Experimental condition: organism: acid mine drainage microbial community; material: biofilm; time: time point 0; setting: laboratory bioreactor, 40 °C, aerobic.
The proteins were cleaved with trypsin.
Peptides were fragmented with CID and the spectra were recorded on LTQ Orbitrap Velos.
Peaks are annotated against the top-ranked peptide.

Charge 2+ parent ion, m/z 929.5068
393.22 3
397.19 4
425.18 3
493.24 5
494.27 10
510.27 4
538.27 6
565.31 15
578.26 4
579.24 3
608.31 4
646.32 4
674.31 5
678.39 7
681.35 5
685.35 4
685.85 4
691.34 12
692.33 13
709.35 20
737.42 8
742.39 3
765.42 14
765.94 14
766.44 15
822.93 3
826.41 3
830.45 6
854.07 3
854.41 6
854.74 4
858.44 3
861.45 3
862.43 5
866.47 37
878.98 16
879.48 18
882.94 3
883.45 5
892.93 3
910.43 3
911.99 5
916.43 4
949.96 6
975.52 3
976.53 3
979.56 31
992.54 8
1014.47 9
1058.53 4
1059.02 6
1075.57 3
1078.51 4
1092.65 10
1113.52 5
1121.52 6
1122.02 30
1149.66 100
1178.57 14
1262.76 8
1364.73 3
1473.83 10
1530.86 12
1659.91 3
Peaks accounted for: y3 at 393.22 | y4 at 494.27 | y5 at 565.31 | y6 at 678.39 | y7 at 765.42 | y8 at 866.47 | y9 at 979.56 | y10 at 1092.65 | y11 at 1149.66 | y12 at 1262.76 | y14 at 1473.83 | y14²⁺ at 737.42 | y15 at 1530.86 | y15²⁺ at 765.94 | y16 at 1659.91 | y16²⁺ at 830.45 | y17²⁺ at 878.98 | b7 at 709.35 | b10 at 992.54 | b14 at 1364.73 | b6-H2O at 578.26 | b6-NH3 at 579.24 | b7-H2O at 691.34 | b7-NH3 at 692.33 | b9-H2O at 861.45 | b9-NH3 at 862.43 | b10-NH3 at 975.52 | b11-H2O at 1075.57 | y15²⁺ M+1 at 766.44 | y17²⁺ M+1 at 879.48 | b10-NH3 M+1 at 976.53
Proposed peptide: TPEGPNIGLITSLATFAR
Chance of being right: 0.99
Close rivals: -
Mass error: -0.3 ppm
Intensity explained: 70%
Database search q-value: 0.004
Precursor neutral mass: 1856.999 Da
Termini: one end was not made by the enzyme